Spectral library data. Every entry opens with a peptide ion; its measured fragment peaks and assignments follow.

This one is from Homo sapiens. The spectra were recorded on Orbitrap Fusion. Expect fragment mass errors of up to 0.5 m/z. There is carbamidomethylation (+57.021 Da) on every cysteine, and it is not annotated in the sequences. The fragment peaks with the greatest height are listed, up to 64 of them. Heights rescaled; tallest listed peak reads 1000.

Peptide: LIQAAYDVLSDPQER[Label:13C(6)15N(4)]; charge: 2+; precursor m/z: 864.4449
	155.05 <30>
	172.07 <38>
	185.09 <98> y(1)
	199.21 <199> a(2)
	200.09 <141>
	226.12 <31>
	227.13 <104> b(2)
	242.12 <61>
	271.13 <98>
	313.20 <53>
	314.18 <30>
	341.15 <71>
	350.10 <32>
	355.18 <172> b(3)
	356.17 <48> b(3) iso1
	367.17 <27>
	369.32 <32>
	377.25 <28>
	384.18 <79>
	389.23 <35>
	417.13 <37>
	426.26 <72> b(4)
	427.27 <28> b(4) iso1
	469.24 <31> a(5)
	476.27 <31>
	497.30 <50> b(5)
	521.17 <102> y(4)-H2O
	531.25 <36>
	532.17 <51>
	533.23 <29>
	538.27 <48>
	539.30 <1000> y(4)
	540.26 <206> y(4) iso1
	541.15 <45>
	543.24 <29>
	631.24 <29>
	654.30 <60> y(5)
	723.52 <33>
	741.30 <149> y(6)
	742.41 <80> y(6) iso1
	743.32 <30>
	772.05 <41>
	854.41 <205> y(7)
	855.43 <84>
	856.50 <37>
	953.45 <171> y(8)
	954.44 <85> y(8) iso1
	977.43 <32>
	1025.48 <32>
	1068.47 <210> y(9)
	1069.46 <143> y(9) iso1
	1070.47 <46>
	1231.53 <295> y(10)
	1232.50 <225> y(10) iso1
	1233.50 <61>
	1302.50 <172> y(11)
	1303.51 <185>
	1304.53 <60>
	1373.55 <134> y(12)
	1374.58 <133> y(12) iso1
	1375.54 <60>
	1485.56 <36>
	1501.65 <35> y(13)
	1503.62 <28>
Assignment confidence: almost certain